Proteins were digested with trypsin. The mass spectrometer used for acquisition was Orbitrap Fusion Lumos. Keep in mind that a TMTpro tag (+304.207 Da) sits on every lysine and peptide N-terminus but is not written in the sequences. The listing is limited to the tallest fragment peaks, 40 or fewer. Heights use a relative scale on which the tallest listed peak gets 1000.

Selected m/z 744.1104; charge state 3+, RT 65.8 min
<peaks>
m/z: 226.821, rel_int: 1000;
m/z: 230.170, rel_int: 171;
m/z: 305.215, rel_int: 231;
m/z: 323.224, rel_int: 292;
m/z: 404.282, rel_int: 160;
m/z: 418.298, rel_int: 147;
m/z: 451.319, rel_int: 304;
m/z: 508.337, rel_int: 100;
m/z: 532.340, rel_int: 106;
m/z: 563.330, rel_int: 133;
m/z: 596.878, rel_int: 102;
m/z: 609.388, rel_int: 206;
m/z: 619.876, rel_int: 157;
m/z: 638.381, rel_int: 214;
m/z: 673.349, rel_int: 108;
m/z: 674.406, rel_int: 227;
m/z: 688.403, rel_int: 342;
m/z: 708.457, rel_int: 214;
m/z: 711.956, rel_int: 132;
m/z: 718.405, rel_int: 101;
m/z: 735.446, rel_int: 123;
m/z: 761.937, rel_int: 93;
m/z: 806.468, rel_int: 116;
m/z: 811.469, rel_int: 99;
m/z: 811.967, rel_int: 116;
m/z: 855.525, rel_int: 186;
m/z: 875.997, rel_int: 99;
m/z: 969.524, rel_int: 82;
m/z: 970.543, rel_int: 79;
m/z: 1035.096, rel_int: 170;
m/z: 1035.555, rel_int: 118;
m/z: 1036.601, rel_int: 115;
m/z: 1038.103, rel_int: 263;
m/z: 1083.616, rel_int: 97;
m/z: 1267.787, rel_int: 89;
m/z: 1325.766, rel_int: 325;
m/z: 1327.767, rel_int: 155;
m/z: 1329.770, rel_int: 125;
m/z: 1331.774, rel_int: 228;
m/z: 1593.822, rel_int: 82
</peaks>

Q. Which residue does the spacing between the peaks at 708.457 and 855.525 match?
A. The gap is 147.068, which matches phenylalanine (F), residue mass 147.068.

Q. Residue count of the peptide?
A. Its length is 11 residues.

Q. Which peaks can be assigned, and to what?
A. 305.215: whole tag, 451.319: y1, 508.337: y2, 563.330: b4(2+), 609.388: y3, 619.876: b5(2+), 688.403: b6(2+), 708.457: y4, 761.937: b7(2+), 811.469: b8(2+), 811.967: b8(2+) isotope, 855.525: y5

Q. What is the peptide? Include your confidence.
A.
1) MKQEIHFVTGK (very strong, 99%)

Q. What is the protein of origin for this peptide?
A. arsenite-transporting ATPase (Bd3763, Q6MH02), residues 18 to 28.

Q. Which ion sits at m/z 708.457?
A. That's y4 at m/z 708.457, in other words the last 4 residues (VTGK), charge 1+.

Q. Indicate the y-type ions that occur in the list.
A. y1, y2, y3, y4 and y5.